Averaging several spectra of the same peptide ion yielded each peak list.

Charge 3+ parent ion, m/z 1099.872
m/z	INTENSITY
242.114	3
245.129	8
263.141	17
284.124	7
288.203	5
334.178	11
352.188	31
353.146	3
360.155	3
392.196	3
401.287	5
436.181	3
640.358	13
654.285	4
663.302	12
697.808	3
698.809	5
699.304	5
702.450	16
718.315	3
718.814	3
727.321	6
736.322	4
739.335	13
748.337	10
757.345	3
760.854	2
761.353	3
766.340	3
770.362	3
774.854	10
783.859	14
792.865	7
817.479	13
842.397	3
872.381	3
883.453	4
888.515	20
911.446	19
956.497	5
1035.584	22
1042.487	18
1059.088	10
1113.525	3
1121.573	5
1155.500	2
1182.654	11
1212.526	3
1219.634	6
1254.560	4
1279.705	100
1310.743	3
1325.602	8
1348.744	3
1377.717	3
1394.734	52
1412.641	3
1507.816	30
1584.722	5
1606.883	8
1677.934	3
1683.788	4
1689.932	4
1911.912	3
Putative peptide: GINESDM[Oxidation]VLMPDAST[Carbamyl]AVIDPFFADSTLIIR
Match confidence: toss-up, 60%
Alternatives: GINESDMVLM[Oxidation]PDAST[Carbamyl]AVIDPFFADSTLIIR, long shot, 25%
These differ only in where the modification sits.
Protein: Glutamine synthetase (glnA, P0A9C5) | Position in protein: 60-89 | Species: Escherichia coli
What each peak is (top candidate): 288.203 is y2; 401.287 is y3; 702.450 is y6; 817.479 is y7; 888.515 is y8; 1035.584 is y9; 1182.654 is y10; 1279.705 is y11; 640.358 is y11 2+; 1394.734 is y12; 1507.816 is y13; 1606.883 is y14; 1677.934 is y15; 1377.717 is y12-NH3; 699.304 is b7-CH4SO; 911.446 is b9-CH4SO; 1042.487 is b10-CH4SO; 1254.560 is b12-CH4SO; 1325.602 is b13-CH4SO; 1412.641 is b14-CH4SO; 245.129 is LM internal; 284.124 is PDA internal; 360.155 is DPF internal; 392.196 is PFF internal

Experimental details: Sample origin: Escherichia coli. MS2 fragmentation method: HCD.